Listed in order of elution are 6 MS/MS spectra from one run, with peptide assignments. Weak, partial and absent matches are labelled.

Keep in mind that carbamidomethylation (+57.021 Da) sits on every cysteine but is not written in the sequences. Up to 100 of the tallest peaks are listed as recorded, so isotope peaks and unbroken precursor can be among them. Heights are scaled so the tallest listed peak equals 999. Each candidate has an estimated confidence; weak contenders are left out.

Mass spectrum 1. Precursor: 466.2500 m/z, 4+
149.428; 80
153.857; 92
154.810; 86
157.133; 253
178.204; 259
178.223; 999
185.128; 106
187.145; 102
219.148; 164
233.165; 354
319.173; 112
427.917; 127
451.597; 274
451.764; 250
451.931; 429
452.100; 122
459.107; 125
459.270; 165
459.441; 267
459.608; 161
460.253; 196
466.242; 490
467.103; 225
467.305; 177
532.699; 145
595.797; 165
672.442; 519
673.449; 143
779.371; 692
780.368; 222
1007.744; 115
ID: AIK[GG]VEQATKPSFESGR
Confidence: 0.35
Alternatives: AIKVEQATK[GG]PSFESGR (confidence 0.25)
The doubt is over which residue is modified.
Assigned peaks for the leading candidate: 779.371 y7, 157.133 a2, 780.368 y7 iso1, 460.253 internal KPSF, 595.797 y11-NH3^2, 319.173 y3, 185.128 b2

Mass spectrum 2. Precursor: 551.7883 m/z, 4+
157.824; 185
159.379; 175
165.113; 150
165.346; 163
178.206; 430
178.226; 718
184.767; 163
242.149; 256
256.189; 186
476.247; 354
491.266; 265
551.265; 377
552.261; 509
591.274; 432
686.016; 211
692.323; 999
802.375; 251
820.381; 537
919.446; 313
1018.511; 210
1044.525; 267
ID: IQEFKPSNK[GG]VVQTDETAR
Confidence: 0.55
Alternatives: IQEFK[GG]PSNKVVQTDETAR (confidence 0.30)
The doubt is over which residue is modified.
Assigned peaks for the leading candidate: 692.323 y6, 820.381 y7, 591.274 y5, 476.247 y4, 919.446 y8, 242.149 b2, 802.375 y7-H2O, 1018.511 y9

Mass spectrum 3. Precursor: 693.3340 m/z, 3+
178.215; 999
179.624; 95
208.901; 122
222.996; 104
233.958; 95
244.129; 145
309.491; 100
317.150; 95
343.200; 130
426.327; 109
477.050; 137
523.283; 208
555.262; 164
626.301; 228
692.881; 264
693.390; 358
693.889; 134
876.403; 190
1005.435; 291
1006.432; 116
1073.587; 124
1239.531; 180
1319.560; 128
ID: DKVSSK[GG]NSLESYAFNM[Oxidation]K
Confidence: 0.90
Calculated monoisotopic mass: 2076.9786 Da | Matched intensity: 28% | Cleavages seen: 6 of 16
Assigned peaks: 1005.435 y8, 626.301 y5, 876.403 y7, 555.262 y4, 244.129 b2, 343.200 b3, 1006.432 y8 iso1

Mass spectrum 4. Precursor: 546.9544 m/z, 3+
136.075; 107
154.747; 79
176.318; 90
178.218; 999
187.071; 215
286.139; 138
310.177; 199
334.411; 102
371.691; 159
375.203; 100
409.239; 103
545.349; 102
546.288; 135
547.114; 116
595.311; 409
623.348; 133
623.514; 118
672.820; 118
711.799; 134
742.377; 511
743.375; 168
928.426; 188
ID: QK[GG]VIGAGEFGEVYK
Confidence: 0.90
Calculated monoisotopic mass: 1637.8413 Da | Matched intensity: 53% | Cleavages seen: 5 of 13
Assigned peaks: 742.377 y6, 595.311 y5, 187.071 internal GE, 310.177 y2, 928.426 y8, 743.375 y6 iso1, 371.691 y6^2, 286.139 internal GEV, 623.348 b5-NH3, 136.075 immonium Y, 409.239 y3

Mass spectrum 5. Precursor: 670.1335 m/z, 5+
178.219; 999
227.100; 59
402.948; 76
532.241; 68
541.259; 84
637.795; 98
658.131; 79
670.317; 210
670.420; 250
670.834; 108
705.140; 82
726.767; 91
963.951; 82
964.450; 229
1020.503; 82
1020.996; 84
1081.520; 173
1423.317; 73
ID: NGPDTERLPTSHTCFNVLLLPEYSSK[GG]EK
Confidence: 0.55
Alternatives: NGPDTERLPTSHTCFNVLLLPEYSSKEK[GG] (confidence 0.05)
The doubt is over which residue is modified.
Assigned peaks for the leading candidate: 1081.520 b10, 541.259 b10^2, 1020.503 b18^2, 963.951 b17^2

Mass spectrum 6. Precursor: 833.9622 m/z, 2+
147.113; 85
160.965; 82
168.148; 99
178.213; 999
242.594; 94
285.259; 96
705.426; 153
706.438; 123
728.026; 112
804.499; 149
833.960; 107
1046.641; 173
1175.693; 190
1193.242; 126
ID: AGYSLEK[GG]VFGIQLK
Confidence: 0.90
Calculated monoisotopic mass: 1665.9090 Da | Matched intensity: 33% | Cleavages seen: 5 of 13
Assigned peaks: 1175.693 y9, 1046.641 y8, 705.426 y6, 804.499 y7, 833.960 p^2, 147.113 y1

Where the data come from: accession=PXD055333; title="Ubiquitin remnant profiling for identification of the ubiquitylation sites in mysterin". Taxonomy: Homo sapiens. Sample details: strain: HEK293T; material: cells; extract: K-ε-GG ubiquitin remnant peptide enrichment. The protein sample was treated with trypsin for digestion. The spectra come from Orbitrap Fusion Lumos, and fragmentation was by HCD.